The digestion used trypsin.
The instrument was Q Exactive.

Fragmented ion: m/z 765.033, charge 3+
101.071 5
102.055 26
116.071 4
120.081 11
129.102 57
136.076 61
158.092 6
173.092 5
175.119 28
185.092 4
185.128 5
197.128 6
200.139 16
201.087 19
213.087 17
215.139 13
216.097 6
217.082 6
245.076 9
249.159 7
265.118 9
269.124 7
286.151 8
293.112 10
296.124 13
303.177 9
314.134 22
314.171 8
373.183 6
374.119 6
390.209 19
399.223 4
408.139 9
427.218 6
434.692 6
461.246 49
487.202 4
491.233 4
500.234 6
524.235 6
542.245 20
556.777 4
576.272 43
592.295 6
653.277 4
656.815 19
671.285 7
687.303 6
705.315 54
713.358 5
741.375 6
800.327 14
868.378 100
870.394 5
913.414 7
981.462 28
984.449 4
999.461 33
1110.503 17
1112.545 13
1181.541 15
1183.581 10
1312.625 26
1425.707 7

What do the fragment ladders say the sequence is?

Neutral mass 2292.077 Da (precursor m/z 765.033, 3+).

y series, C-terminal end first, starting from the mass of water plus a proton (19.018):
y1 175.119: +156.101 = R
y2 303.177: +128.058 = Q
y3 390.209: +87.032 = S
y4 461.246: +71.037 = A
y5 576.272: +115.026 = D
y6 705.315: +129.043 = E
y7 868.378: +163.063 = Y
y8 981.462: +113.084 = L/I
y9 1110.503: +129.041 = E
y10 1181.541: +71.038 = A
From the last y ion up to MH+: 1111.54 = a stretch of undetermined residues

b-ion series, N-terminus onward, starting at 1.007 (a proton):
b2 200.139: +199.132 = a gap consistent with A + K
b 741.375: +541.236 = a stretch of undetermined residues
b 999.461: +258.086 = perhaps E + E
b 1112.545: +113.084 = L/I
b 1183.581: +71.036 = A
b 1312.625: +129.044 = E
b 1425.707: +113.082 = L/I

Putting the steps together: {199.132}{541.236}{258.086}LAELYEDASQR. This is not a full sequence. Any L could be I.

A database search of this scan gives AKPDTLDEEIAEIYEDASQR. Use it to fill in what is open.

AK accounts for the 199.132 gap (calc. 199.132).
PDTLD accounts for the 541.236 gap (calc. 541.238).
EE accounts for the 258.086 gap (calc. 258.085).
The peptide's calculated mass is 2292.076 Da.

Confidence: almost certain
Interpreted peaks: y7+ = 868.378, immonium Y = 136.076, y6+ = 705.315, y4+ = 461.246, y5+ = 576.272, b9+ = 999.461, y1+ = 175.119, y8+ = 981.462, b12+ = 1312.625, immonium E = 102.055, int. PDT = 314.134, int. PDTLD = 542.245, y3+ = 390.209, b12++ = 656.815, int. AE = 201.087, y9+ = 1110.503, int. PD = 213.087, b2+ = 200.139, y10+ = 1181.541, int. PDT-H2O = 296.124, b10+ = 1112.545, int. TL = 215.139, b11+ = 1183.581, int. YE = 293.112, int. YED = 408.139, int. DE = 245.076, int. YE-CO = 265.118, y2+ = 303.177, int. EIA = 314.171, y2-NH3+ = 286.151, b13+ = 1425.707, int. PDTLDE = 671.285, int. DEE = 374.119, int. PDTL = 427.218, y1-NH3+ = 158.092, b9++ = 500.234, b11++ = 592.295, int. DT = 217.082, y7++ = 434.692, int. TL-H2O = 197.128, y3-NH3+ = 373.183, b7+ = 741.375, int. SQ = 216.097, y6-H2O+ = 687.303, int. AE-CO = 173.092, immonium Q = 101.071, b13++ = 713.358, int. IA = 185.128, b10++ = 556.777, int. LDEE = 487.202, y8++ = 491.233, int. PD-CO = 185.092